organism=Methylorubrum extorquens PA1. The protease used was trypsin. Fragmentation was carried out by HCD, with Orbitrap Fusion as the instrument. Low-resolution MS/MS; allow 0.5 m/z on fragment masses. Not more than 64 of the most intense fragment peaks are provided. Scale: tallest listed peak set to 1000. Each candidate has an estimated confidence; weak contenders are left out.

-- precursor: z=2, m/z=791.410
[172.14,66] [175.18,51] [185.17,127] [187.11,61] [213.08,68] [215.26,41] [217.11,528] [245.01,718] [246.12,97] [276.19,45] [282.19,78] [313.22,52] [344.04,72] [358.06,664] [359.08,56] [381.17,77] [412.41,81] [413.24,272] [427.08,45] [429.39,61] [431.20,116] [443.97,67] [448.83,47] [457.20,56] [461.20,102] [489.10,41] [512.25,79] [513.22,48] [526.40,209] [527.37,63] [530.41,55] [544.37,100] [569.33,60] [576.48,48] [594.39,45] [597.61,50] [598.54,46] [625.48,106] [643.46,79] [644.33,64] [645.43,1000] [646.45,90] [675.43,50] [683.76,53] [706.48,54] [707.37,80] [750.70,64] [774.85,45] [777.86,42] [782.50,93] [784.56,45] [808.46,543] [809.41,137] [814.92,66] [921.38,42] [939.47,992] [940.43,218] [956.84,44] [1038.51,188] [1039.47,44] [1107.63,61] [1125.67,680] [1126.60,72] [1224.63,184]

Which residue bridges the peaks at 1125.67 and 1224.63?
The spacing comes out at 98.96. That corresponds to valine (V), residue mass 99.07.

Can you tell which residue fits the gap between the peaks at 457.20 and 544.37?
The peaks are 87.17 apart, matching serine (S) with residue mass 87.03.

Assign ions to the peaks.
175.18: y1
217.11: a2
245.01: b2
276.19: y2
358.06: b3
359.08: b3 iso1
429.39: a4
457.20: b4
461.20: y5
526.40: b5-18
544.37: b5
625.48: b6-18
643.46: b6
645.43: y7
646.45: y7 iso1
782.50: prec-18^2
808.46: y8
809.41: y8 iso1
921.38: y9-18
939.47: y9
940.43: y9 iso1
1038.51: y10
1039.47: y10 iso1
1107.63: y11-18
1125.67: y11
1126.60: y11 iso1
1224.63: y12

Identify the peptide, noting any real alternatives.
MILVSVMYPSGAGTR
Certainty: very strong, 99%